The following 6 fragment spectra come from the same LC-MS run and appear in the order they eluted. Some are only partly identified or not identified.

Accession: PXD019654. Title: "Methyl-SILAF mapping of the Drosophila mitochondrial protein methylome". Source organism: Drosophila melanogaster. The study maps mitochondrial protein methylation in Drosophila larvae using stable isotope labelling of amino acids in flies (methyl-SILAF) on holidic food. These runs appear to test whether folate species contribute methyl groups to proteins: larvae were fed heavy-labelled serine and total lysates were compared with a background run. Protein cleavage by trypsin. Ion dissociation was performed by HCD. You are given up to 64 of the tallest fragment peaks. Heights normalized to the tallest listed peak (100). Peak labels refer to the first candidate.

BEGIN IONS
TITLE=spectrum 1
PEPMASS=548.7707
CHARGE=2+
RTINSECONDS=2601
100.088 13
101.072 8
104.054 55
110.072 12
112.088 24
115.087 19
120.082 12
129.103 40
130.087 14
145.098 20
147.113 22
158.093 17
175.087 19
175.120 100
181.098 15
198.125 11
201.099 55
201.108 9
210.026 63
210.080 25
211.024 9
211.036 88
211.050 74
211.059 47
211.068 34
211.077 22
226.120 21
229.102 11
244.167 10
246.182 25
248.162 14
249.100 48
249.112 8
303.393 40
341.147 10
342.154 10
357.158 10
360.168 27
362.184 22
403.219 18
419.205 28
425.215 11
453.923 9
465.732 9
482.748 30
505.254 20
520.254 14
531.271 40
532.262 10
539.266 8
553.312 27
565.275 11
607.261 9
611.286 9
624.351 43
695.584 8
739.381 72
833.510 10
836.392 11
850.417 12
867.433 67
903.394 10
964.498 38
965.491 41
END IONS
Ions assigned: 739.381: y_6; 867.433: y_7; 104.054: imm. M; 624.351: y_5; 129.103: y_1-H2O; 964.498: y_8; 482.748: y_8++; 553.312: y_4; 112.088: imm. R-NH3; 147.113: y_1; 130.087: y_1-NH3; 850.417: y_7-NH3; 229.102: b_2; 425.215: y_7-H2O++; 357.158: b_3; 341.147: int PQD; 201.108: a_2; 101.072: imm. Q; 539.266: precursor-H2O++
Sequence: MPQDASYRK picked at isotope +1
Assignment confidence: almost certain, 99%
Not ruled out: -
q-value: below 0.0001
Observed mass: 1095.527 Da (M+1 peak)

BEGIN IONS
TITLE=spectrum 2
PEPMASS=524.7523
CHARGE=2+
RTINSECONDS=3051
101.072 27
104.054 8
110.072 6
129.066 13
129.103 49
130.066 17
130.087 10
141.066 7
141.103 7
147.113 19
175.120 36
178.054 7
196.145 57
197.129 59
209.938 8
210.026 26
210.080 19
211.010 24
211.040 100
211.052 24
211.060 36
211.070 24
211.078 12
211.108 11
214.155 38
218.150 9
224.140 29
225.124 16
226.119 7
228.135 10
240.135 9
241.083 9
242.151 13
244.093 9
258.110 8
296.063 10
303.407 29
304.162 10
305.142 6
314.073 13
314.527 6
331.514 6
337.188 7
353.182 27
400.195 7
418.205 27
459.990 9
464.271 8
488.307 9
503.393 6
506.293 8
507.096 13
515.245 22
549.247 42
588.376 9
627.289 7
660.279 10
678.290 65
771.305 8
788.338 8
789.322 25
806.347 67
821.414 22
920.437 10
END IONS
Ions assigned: 806.347: y_6; 678.290: y_5; 549.247: y_4; 214.155: a_2; 175.120: y_1; 224.140: b_2-H2O; 101.072: a_1; 353.182: b_3-NH3; 418.205: y_3; 789.322: y_6-NH3; 515.245: precursor-H2O++; 225.124: b_2-NH3; 242.151: b_2; 660.279: y_5-H2O; 304.162: y_2; 788.338: y_6-H2O; 104.054: imm. M; 400.195: y_3-H2O
Sequence: QLQEMNER picked at isotope +1
Assignment confidence: almost certain, 99%
Not ruled out: -
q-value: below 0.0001
Observed mass: 1047.490 Da (M+1 peak)

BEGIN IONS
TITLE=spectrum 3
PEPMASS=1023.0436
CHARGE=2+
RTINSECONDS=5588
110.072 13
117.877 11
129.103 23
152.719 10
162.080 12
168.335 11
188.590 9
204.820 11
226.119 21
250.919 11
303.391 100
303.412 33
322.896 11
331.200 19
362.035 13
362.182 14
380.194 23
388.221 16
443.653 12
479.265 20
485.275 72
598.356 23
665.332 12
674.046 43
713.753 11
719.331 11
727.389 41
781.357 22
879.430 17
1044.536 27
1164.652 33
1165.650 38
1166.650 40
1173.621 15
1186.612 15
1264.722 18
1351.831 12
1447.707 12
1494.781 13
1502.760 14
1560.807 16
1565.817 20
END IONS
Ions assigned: 727.389: y_6; 1166.650: y_10 isotope; 1165.650: y_10; 380.194: b_3; 479.265: b_4; 1565.817: y_14; 1264.722: y_11; 879.430: b_8; 362.182: b_3-H2O; 110.072: imm. H; 1494.781: y_13; 665.332: b_6
Sequence: EIHVADDVPVQ(deam)IPAQQQR picked at isotope +1
Assignment confidence: more likely than not, 65%
Not ruled out: EIHVADDVPVQIPAQQQR picked at isotope +2 (less likely, 20%)
Observed mass: 2044.073 Da (M+1 peak)

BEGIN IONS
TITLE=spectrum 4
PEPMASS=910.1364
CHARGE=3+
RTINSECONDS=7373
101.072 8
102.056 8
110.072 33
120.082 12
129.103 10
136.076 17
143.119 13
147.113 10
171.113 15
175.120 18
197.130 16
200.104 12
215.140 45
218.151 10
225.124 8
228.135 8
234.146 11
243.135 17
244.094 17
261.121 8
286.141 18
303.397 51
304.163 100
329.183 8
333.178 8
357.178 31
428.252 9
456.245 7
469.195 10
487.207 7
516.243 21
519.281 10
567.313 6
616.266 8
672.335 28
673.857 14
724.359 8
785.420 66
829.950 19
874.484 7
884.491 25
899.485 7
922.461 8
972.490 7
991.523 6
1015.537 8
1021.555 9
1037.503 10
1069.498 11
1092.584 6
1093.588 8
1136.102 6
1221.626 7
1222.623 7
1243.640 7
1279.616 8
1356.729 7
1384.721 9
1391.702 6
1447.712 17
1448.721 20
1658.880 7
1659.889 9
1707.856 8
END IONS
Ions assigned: 304.163: y_2; 785.420: y_7; 215.140: a_2; 110.072: imm. H; 672.335: y_6; 884.491: y_8; 516.243: y_4; 829.950: y_15++; 175.120: y_1; 243.135: b_2; 197.130: int VP; 171.113: int IG; 143.119: int IG-CO; 120.082: imm. F; 1069.498: b_9; 469.195: b_4-H2O; 1659.889: y_15 isotope; 1021.555: y_9; 1093.588: y_10 isotope; 228.135: int LN; 616.266: b_5-H2O; 102.056: a_1; 225.124: b_2-H2O; 922.461: b_16++; 101.072: imm. Q; 1222.623: y_11 isotope; 487.207: b_4; 1658.880: y_15; 1221.626: y_11; 1092.584: y_10; 567.313: int PQVIE
Sequence: EIEDFLNAHPQVIEAHVIGVPDER picked at isotope +1
Assignment confidence: highly likely, 95%
Not ruled out: -
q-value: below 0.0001
Observed mass: 2727.387 Da (M+1 peak)

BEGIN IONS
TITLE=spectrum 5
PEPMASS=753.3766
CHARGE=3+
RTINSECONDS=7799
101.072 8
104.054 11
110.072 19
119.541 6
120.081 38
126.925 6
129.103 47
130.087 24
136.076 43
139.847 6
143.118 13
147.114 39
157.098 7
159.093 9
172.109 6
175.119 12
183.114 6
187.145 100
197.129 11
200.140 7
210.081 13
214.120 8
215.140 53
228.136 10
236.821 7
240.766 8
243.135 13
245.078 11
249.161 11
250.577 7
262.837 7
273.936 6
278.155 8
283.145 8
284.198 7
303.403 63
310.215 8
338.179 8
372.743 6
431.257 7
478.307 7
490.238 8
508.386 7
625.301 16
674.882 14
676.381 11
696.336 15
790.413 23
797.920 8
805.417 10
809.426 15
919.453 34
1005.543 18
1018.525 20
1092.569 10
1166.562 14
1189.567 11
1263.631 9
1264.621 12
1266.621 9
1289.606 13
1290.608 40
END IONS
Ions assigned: 129.103: y_1-H2O; 136.076: imm. Y; 147.114: y_1; 919.453: b_7; 130.087: y_1-NH3; 790.413: b_6; 1018.525: b_8; 1005.543: y_8; 625.301: y_4; 696.336: y_5; 809.426: y_6; 104.054: imm. M; 1092.569: y_9; 159.093: imm. W; 310.215: int PVI; 284.198: int VIA
Sequence: RLELYDEVM(ox)SPVIAWYEK picked at isotope +1
Assignment confidence: highly likely, 90%
Not ruled out: -
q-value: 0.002
Observed mass: 2257.108 Da (M+1 peak)

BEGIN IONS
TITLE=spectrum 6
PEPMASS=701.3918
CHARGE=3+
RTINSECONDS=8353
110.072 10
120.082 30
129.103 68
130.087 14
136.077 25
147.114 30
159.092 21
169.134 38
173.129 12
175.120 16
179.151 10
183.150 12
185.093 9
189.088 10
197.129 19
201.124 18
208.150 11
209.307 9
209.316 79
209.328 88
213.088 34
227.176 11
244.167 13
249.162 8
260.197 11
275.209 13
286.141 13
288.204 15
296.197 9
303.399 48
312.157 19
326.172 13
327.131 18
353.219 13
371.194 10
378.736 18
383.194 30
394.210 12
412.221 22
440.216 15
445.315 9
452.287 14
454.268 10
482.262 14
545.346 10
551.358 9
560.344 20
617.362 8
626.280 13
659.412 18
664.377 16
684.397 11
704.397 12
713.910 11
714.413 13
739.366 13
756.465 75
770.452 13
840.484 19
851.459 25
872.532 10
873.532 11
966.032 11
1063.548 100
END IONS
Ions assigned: 1063.548: y_9; 120.082: imm. F; 851.459: y_7; 840.484: b_9; 175.120: y_1; 288.204: y_2; 704.397: y_6; 684.397: b_7; 371.194: b_4-H2O; 189.088: b_2; 617.362: y_5
Sequence: TSSIVPVVGVVPDFSLSELR picked at isotope +1
Assignment confidence: highly likely, 90%
Not ruled out: -
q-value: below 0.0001
Observed mass: 2101.154 Da (M+1 peak)